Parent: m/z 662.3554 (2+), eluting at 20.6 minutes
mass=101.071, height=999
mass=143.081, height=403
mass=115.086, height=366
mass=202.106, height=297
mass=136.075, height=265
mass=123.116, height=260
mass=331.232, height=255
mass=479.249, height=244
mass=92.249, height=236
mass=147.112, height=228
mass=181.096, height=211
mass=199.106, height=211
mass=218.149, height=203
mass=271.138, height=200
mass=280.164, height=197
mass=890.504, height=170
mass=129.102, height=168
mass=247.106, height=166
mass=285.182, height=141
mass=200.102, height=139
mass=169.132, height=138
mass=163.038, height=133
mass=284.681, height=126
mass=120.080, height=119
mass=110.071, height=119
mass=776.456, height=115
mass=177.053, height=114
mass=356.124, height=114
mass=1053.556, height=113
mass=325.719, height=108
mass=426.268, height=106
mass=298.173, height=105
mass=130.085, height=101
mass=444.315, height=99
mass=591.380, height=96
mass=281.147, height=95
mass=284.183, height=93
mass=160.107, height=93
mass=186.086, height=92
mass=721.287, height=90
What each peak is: 101.071: imm. Q | 115.086: a2 | 120.080: imm. F | 129.102: y1-H2O | 130.085: y1-NH3 | 136.075: imm. Y | 143.081: b2 | 147.112: y1 | 218.149: y2 | 271.138: b3 | 331.232: y3 | 444.315: y4 | 591.380: y5 | 776.456: y7 | 890.504: y8 | 1053.556: y9
Suggested sequence: AAQYNGQFILAK
Conf.: 99%
Mods: none
Molecular formula: C61H94N16O17
Precursor mass error: -1.5 ppm
Explained intensity: 52%
Cleavages seen: 9 of 11
Precursor neutral mass: 1322.696 Da
Order taken from the database: G6-Q7

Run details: Digestion of the proteins employed trypsin. Ions fragmented via HCD.